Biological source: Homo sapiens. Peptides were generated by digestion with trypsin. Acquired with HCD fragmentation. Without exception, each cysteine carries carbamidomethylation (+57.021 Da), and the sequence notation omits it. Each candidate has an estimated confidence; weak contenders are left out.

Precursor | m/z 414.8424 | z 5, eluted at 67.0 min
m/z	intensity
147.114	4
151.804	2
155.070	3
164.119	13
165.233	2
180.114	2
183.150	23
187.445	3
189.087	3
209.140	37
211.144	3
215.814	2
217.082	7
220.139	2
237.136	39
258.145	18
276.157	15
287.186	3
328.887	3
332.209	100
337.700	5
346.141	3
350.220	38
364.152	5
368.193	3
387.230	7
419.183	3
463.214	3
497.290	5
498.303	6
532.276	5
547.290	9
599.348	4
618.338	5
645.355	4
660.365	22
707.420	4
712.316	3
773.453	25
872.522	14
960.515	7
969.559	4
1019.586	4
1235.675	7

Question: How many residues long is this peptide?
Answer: It has 17 residues.

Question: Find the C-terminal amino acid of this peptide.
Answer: The residue is lysine (K).

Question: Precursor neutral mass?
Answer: The calculation (m/z − 1.00728) × 5 returns 2069.176 Da.

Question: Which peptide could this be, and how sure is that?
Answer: HVLFPLKSEFVILRDEK
Confidence in the match: very high

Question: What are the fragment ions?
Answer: 147.114 -> y1 | 276.157 -> y2 | 547.290 -> y4 | 660.365 -> y5 | 773.453 -> y6 | 387.230 -> y6++ | 872.522 -> y7 | 1019.586 -> y8 | 1235.675 -> y10 | 618.338 -> y10++ | 237.136 -> b2 | 350.220 -> b3 | 497.290 -> b4 | 707.420 -> b6 | 258.145 -> y2-H2O | 332.209 -> b3-H2O | 209.140 -> a2 | 183.150 -> internal PL-CO | 189.087 -> internal SE-CO | 211.144 -> internal PL | 217.082 -> internal SE | 346.141 -> internal SEF-H2O | 364.152 -> internal SEF | 498.303 -> internal ILRD

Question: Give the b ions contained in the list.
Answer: b2, b3, b4 and b6.

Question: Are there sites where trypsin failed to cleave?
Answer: 2, C-terminal to K7 and R14.

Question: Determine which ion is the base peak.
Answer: m/z 332.209, ion b3-H2O, the first 3 residues (HVL), charge 1+ after loss of water.